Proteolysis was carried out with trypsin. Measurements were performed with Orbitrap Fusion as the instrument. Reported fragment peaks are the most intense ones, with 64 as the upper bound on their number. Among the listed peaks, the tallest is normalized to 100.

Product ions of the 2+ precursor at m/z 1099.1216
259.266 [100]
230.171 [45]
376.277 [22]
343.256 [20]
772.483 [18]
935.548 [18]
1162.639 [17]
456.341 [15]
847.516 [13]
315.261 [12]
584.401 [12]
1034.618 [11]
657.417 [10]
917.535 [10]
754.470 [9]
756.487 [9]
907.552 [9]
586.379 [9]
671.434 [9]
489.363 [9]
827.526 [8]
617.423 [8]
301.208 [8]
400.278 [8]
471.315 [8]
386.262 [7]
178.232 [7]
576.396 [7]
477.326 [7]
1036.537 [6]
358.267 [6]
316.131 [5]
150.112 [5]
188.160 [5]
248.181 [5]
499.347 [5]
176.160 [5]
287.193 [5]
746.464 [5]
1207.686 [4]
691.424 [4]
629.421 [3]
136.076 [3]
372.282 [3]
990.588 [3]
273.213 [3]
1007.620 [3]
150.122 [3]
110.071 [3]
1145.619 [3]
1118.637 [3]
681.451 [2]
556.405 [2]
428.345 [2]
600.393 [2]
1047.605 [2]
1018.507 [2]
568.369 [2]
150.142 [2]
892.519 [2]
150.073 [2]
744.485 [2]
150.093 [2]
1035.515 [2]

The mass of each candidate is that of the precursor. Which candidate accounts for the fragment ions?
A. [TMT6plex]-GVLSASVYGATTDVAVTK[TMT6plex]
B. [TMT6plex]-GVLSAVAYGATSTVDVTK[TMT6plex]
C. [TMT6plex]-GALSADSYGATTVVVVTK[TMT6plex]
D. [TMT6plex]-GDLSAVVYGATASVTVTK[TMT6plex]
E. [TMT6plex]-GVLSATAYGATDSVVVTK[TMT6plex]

B.

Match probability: 0.90
Explained peaks: 230.171 [tag ion] | 376.277 [y1] | 772.483 [y5-H2O] | 657.417 [b5] | 756.487 [b6] | 586.379 [b4] | 827.526 [b7] | 386.262 [b2] | 576.396 [y3] | 477.326 [y2] | 358.267 [a2] | 499.347 [b3] | 287.193 [b1] | 1207.686 [y10] | 691.424 [y4] | 629.421 [a5] | 136.076 [imm. Y] | 990.588 [b8] | 1118.637 [b10] | 1047.605 [b9] | 568.369 [b4-H2O]